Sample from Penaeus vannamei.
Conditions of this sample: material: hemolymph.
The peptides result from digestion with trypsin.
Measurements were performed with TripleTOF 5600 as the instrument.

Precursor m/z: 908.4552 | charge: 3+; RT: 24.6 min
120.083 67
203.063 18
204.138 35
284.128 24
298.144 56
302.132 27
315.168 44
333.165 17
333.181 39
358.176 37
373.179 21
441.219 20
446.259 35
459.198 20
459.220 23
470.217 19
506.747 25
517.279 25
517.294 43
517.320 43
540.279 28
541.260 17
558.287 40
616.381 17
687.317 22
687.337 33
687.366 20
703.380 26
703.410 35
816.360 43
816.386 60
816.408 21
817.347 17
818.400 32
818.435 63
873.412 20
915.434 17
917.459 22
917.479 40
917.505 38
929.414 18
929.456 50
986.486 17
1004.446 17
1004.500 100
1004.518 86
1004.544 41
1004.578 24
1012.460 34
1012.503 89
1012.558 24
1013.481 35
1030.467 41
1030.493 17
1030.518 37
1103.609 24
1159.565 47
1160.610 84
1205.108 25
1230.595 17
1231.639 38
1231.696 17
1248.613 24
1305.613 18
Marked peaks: 204.138 = y2 +GK, 333.181 = y3 +E, 446.259 = y4 +I, 517.294 = y5 +A, 616.381 = y6 +V, 703.410 = y7 +S, 818.435 = y8 +D, 917.505 = y9 +V, 1004.518 = y10 +S, 1103.609 = y11 +V, 1160.610 = y12 +G, 1231.639 = y13 +A, 203.063 = b2 +DS, 873.412 = b8, 315.168 = y3-H2O, 986.486 = y10-H2O, 917.459 = y18-NH3++, 298.144 = b3-H2O, 284.128 = int(SVD-H2O), 302.132 = int(SVD), 358.176 = int(PPY), 373.179 = int(DSVA), 459.220 = int(PPYT), 558.287 = int(PPYTV), 687.337 = int(PPYTVE), 120.083 = Imm-F
Peptide call: DSLPPYTVEELTFAGVSVDSVAIEGK
How sure: almost certain, 99%
PTMs: none
Formula: C122H191N27O43
Calculated mass: 2722.3589 Da
Bond coverage: 14 of 25
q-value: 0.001
Source protein: Hemocyanin subunit L1 (A0A059TGC6)
Protein positions: 419-444
Taxon: Penaeus vannamei
Neutral mass: 2722.344 Da